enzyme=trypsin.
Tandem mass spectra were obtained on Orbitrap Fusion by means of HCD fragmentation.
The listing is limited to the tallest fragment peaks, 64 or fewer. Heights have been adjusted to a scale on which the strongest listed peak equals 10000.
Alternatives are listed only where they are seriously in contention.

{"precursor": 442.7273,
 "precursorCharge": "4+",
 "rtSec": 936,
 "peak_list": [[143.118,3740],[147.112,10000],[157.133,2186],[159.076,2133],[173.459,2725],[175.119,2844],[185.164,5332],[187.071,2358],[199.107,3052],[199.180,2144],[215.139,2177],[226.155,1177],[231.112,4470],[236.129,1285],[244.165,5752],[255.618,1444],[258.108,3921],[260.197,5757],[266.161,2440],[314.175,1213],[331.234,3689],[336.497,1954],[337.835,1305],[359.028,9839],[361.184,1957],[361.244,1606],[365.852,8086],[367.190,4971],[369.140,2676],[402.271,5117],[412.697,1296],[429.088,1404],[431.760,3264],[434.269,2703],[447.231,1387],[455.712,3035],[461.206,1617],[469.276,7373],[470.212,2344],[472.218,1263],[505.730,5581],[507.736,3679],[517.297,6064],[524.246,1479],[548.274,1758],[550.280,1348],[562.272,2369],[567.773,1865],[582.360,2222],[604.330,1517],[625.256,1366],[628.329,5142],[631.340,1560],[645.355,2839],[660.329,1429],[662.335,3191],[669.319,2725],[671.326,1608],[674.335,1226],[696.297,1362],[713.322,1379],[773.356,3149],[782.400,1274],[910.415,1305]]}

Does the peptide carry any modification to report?
No, nothing to report.

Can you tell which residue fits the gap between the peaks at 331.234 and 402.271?
Here the gap is 71.037, a match for alanine (A) with its residue mass of 71.037.

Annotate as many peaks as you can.
147.11	y_1+ +K
260.20	y_2+ +I
331.23	y_3+ +A
402.27	y_4+ +A
517.30	y_5+ +D
645.36	y_6+ +Q
266.16	b_2+ +HK
255.62	b_4++ +ED
625.26	b_5+ +D
696.30	b_6+ +A
412.70	b_7++ +K
470.21	b_8++ +D
505.73	b_9++ +A
562.27	b_10++ +I
628.33	y_6-NH3+
314.18	y_6-H2O++
461.21	b_8-H2O++
258.11	int. DAA

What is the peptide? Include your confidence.
HKEDDAKDAIQDAAIK
Estimated confidence: confident, 99%

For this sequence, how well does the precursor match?
The computed m/z is 442.7272; the error is therefore +0.1 ppm.

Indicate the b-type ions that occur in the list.
b2, b4, b5, b6, b7, b8, b9 and b10.

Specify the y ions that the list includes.
y1, y2, y3, y4, y5 and y6.